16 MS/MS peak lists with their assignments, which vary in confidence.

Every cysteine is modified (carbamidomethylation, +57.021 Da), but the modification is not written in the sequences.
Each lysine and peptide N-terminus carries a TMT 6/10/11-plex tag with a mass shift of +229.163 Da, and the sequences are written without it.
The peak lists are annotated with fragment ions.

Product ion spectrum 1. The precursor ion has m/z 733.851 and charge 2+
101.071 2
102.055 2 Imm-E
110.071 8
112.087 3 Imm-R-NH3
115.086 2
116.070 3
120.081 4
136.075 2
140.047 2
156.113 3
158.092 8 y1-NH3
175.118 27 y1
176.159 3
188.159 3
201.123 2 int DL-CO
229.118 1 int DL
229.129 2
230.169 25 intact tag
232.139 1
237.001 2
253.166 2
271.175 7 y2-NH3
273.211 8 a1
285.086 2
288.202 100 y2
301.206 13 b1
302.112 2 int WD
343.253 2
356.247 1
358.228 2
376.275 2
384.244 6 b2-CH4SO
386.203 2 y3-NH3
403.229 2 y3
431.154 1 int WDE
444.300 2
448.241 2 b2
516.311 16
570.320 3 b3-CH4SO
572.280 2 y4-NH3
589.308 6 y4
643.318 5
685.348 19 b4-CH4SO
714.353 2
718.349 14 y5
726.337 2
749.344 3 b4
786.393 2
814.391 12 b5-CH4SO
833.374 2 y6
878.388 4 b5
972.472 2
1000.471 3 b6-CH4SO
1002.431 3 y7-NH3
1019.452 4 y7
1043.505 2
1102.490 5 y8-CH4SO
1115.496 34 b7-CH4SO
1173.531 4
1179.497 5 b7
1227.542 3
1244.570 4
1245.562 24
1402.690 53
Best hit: AM(+15.99)WDEWDLR, very high
Intensity explained: 66%

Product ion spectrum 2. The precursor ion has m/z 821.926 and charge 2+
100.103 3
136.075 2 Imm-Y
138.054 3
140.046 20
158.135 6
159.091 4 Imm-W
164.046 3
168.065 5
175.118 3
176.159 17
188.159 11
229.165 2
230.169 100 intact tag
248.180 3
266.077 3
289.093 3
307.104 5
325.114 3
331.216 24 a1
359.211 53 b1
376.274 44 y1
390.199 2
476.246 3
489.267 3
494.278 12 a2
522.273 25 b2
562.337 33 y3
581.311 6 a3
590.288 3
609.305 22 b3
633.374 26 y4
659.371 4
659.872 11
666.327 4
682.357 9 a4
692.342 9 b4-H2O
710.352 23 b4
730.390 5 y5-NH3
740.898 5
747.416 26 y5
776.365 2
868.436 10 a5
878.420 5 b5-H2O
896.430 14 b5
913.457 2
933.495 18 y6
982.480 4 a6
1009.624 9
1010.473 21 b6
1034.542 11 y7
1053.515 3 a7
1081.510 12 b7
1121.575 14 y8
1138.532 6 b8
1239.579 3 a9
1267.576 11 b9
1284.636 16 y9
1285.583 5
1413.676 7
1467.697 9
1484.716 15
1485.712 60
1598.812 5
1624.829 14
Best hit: EYSTWNAGEK, very high
Intensity explained: 69%

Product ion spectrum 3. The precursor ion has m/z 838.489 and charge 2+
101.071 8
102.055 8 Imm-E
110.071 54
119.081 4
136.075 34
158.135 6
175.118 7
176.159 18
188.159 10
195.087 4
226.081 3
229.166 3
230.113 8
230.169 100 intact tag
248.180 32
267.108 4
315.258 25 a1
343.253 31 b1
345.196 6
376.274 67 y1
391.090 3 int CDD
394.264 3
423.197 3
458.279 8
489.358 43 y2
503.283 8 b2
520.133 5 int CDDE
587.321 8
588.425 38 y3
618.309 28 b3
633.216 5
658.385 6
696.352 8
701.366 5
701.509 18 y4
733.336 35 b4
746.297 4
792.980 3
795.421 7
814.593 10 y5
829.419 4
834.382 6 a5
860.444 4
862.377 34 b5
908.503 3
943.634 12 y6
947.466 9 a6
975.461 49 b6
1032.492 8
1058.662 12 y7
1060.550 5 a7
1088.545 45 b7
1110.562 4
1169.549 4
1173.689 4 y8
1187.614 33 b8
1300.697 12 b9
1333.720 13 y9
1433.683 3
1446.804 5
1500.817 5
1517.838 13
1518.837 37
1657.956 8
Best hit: ICDDELIVIK, very high
Intensity explained: 64%

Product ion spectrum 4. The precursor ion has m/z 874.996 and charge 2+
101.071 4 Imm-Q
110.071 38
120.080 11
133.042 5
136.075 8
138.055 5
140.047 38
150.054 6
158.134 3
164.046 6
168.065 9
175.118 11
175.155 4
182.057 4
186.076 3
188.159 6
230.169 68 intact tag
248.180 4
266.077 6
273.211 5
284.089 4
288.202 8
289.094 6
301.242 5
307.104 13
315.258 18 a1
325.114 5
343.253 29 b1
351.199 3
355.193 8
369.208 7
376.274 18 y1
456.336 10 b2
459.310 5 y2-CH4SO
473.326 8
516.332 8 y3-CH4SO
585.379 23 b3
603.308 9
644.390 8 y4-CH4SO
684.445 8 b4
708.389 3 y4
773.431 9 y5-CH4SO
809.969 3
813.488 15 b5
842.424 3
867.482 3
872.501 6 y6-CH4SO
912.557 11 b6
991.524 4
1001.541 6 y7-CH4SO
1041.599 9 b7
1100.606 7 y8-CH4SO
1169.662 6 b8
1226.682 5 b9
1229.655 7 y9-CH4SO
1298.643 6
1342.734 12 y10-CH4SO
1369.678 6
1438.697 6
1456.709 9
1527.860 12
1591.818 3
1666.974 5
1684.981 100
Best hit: ILEVEVEQGM(+15.99)K, very high
Intensity explained: 42%

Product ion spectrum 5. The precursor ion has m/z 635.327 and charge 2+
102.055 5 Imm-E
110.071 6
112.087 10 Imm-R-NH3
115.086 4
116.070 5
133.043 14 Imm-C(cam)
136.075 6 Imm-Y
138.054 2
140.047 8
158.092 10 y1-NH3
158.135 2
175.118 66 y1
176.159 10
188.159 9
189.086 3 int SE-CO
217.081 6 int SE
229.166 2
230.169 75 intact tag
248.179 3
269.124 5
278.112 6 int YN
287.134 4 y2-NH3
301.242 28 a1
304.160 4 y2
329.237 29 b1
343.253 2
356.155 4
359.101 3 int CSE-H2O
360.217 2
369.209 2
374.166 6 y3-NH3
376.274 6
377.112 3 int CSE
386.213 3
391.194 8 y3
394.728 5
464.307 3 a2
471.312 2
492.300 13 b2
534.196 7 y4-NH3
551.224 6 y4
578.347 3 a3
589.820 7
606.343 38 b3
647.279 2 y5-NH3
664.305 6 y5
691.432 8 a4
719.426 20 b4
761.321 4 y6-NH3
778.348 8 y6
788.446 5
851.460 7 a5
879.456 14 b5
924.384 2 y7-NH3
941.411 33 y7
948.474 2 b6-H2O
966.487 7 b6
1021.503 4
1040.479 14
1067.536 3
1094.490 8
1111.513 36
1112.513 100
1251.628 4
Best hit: VYNLCSER, very high
Intensity explained: 64%

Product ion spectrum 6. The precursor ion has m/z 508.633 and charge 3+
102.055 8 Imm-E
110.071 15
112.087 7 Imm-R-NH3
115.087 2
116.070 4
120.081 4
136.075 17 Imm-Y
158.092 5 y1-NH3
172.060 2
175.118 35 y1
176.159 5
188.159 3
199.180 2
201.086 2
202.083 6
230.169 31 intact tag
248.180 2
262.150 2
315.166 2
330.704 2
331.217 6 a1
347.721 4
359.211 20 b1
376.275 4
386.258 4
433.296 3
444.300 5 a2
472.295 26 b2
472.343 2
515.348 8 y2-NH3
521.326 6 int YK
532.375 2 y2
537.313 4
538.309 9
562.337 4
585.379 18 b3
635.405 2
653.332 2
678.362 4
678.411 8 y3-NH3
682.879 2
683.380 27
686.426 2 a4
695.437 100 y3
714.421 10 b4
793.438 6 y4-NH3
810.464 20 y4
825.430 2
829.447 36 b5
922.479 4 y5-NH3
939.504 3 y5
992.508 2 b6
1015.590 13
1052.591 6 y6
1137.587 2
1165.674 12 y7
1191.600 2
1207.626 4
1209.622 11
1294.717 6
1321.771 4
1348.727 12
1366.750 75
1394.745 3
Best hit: EIIEDYKR, very high
Intensity explained: 61%

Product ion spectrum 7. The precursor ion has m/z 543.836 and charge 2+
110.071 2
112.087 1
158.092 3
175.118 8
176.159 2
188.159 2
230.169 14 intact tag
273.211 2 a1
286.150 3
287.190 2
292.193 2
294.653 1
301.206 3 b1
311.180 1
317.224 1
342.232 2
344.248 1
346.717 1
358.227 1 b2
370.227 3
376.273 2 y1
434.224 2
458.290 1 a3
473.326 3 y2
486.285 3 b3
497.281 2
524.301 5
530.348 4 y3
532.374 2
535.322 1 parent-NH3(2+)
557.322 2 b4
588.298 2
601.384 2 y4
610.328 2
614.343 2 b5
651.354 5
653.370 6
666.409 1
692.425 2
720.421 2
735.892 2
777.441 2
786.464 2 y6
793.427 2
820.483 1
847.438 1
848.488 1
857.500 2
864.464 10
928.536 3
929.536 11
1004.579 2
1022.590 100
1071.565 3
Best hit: AGQAGPK, high
Intensity explained: 17%

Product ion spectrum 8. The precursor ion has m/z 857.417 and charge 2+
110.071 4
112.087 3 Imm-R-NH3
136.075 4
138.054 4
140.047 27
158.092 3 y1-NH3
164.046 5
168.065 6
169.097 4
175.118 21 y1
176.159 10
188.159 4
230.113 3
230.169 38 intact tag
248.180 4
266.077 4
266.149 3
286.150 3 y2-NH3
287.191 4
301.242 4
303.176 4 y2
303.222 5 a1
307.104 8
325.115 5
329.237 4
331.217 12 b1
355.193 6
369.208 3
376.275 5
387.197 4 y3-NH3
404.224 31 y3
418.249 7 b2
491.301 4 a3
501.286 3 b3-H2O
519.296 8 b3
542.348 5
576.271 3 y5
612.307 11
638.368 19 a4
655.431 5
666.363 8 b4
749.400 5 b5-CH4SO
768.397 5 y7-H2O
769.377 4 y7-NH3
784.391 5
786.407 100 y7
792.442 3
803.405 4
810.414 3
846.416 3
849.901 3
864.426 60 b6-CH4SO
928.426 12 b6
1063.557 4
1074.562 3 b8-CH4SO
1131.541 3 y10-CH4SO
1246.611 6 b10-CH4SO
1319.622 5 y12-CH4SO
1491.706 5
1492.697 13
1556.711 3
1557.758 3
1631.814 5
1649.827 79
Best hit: TSTFM(+15.99)DPLGDTQR, very high
Intensity explained: 58%

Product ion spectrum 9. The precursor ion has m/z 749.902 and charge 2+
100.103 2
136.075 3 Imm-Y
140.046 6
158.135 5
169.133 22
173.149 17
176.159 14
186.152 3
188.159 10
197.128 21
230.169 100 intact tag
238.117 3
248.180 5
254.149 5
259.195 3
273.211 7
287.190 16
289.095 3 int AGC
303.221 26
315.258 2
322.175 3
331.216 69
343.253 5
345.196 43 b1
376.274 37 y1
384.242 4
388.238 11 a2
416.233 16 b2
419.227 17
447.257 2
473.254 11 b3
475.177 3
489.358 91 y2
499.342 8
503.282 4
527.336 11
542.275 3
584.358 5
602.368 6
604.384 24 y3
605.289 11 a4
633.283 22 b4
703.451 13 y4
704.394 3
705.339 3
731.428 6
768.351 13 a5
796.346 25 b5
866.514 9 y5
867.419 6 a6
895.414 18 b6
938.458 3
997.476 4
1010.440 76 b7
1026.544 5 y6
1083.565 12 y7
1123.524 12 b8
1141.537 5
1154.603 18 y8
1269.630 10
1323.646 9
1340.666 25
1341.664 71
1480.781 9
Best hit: DAGCYVDLK, very high
Intensity explained: 56%

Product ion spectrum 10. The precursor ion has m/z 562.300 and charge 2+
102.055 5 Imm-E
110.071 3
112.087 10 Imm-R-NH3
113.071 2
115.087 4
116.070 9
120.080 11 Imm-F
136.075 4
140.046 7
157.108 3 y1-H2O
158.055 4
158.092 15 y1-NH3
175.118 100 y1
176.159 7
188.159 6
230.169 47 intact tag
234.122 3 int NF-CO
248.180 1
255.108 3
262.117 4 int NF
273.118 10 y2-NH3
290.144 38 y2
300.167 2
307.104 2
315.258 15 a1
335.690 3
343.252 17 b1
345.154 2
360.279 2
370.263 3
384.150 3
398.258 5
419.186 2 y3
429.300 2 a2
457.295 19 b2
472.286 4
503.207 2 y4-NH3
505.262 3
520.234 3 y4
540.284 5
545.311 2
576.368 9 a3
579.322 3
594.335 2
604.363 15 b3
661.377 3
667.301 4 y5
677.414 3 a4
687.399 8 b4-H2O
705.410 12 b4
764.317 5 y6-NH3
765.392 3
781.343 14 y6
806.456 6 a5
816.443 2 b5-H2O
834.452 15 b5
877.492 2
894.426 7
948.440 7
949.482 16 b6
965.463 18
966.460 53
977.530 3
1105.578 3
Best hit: INFTEDR, very high
Intensity explained: 69%

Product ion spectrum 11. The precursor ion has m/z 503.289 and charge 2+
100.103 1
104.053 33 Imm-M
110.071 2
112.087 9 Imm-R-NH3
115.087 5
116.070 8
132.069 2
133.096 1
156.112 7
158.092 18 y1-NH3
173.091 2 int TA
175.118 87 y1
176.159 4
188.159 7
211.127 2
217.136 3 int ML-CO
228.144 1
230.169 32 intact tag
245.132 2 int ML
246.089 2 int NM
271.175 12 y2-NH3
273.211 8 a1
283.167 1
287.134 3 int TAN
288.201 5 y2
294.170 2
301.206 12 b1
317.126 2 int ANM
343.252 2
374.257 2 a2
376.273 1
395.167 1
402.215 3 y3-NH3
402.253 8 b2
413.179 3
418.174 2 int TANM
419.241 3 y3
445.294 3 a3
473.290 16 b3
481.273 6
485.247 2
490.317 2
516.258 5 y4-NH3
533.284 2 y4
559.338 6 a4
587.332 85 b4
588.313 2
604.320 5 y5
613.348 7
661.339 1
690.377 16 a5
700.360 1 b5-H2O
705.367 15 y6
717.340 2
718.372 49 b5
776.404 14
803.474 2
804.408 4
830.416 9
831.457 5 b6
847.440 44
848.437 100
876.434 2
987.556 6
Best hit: ATANMLR, very high
Intensity explained: 64%

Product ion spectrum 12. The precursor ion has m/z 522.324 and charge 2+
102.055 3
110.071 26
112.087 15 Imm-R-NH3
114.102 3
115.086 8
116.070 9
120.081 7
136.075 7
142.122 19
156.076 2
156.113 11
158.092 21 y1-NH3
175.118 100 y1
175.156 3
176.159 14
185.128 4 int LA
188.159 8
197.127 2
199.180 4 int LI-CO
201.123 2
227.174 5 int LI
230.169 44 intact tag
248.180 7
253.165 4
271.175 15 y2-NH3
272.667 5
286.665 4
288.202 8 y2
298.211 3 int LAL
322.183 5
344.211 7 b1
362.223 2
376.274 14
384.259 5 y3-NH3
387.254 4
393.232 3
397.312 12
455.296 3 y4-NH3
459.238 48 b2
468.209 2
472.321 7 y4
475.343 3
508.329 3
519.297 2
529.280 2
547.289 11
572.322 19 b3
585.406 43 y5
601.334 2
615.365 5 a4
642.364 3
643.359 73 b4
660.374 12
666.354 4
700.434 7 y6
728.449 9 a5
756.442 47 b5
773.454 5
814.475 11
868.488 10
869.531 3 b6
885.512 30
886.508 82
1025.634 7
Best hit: NDLALIR, low / NDIALIR, very low / NDIALLR, very low

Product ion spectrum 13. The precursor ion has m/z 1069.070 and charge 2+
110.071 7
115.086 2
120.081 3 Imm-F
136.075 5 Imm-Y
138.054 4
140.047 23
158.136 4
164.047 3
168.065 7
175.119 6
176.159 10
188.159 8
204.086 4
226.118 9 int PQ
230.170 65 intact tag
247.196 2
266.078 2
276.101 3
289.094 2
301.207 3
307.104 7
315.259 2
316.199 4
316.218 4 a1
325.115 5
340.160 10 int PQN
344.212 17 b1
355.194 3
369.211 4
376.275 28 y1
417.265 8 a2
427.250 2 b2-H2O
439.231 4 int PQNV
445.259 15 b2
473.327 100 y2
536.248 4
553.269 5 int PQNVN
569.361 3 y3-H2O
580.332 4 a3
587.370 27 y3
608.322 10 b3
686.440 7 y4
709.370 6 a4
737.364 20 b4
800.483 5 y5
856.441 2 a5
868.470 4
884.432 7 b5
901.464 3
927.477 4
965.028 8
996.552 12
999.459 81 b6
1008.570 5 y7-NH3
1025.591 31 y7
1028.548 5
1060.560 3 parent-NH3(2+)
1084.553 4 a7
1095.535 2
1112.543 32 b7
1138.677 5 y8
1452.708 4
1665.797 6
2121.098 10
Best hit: NTYEFDIPQNVNPK, very high
Intensity explained: 75%

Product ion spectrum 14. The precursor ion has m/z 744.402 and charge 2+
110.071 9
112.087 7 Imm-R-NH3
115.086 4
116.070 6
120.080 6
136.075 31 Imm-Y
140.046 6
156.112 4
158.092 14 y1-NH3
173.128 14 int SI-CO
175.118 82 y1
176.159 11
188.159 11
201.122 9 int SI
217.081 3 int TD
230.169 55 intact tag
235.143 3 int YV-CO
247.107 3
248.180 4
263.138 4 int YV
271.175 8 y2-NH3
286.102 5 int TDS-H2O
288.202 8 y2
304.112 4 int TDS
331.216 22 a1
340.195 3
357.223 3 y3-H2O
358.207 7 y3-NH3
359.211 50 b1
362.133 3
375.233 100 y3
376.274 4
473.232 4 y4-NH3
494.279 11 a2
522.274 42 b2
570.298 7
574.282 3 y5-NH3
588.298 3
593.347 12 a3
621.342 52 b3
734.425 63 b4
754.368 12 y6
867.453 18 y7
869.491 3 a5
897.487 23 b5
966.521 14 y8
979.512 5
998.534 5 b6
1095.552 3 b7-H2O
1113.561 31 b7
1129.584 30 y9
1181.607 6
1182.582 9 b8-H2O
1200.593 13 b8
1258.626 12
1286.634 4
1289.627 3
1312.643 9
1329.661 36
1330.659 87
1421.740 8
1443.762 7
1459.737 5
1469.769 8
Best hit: EYVLYTDSIR, very high
Intensity explained: 74%

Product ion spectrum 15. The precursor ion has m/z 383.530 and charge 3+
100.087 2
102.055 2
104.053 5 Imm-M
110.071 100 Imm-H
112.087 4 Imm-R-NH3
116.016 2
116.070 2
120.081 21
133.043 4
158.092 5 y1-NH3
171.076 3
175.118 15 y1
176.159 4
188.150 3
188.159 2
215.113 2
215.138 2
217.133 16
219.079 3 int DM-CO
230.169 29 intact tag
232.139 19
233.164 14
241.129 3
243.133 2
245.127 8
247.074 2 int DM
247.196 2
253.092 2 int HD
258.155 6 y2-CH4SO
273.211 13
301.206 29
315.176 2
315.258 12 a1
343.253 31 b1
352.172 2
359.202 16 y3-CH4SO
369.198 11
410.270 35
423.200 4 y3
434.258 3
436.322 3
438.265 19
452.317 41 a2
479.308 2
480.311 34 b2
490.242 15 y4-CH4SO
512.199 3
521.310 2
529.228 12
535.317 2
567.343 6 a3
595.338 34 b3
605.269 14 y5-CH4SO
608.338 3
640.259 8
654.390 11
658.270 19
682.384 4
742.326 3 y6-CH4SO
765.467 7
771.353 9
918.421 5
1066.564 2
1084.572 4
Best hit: IHDMTM(+15.99)R, moderate / IHDM(+15.99)TMR, very low

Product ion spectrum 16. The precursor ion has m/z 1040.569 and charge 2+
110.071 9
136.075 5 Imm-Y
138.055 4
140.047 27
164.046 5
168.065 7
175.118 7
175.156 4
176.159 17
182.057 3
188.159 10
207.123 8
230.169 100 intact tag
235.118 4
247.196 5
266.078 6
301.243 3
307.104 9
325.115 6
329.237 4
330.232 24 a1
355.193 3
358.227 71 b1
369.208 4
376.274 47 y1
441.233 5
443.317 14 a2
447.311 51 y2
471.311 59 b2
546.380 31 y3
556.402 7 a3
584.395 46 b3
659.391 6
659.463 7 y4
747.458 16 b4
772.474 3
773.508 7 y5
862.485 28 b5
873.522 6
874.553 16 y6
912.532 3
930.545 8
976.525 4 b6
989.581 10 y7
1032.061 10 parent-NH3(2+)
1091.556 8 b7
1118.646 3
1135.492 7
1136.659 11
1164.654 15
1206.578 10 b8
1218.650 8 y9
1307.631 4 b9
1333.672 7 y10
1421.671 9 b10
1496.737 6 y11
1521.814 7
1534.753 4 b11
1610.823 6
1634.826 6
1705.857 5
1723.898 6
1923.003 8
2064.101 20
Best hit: QLLYDNDDTNIVAK, very high
Intensity explained: 69%

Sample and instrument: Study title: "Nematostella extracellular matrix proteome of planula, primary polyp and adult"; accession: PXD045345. organism=Nematostella vectensis. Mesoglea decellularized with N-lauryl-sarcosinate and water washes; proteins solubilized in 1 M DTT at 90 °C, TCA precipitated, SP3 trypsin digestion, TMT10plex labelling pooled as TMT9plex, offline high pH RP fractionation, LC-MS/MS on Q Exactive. Proteins were proteolysed with trypsin. Run on Q Exactive.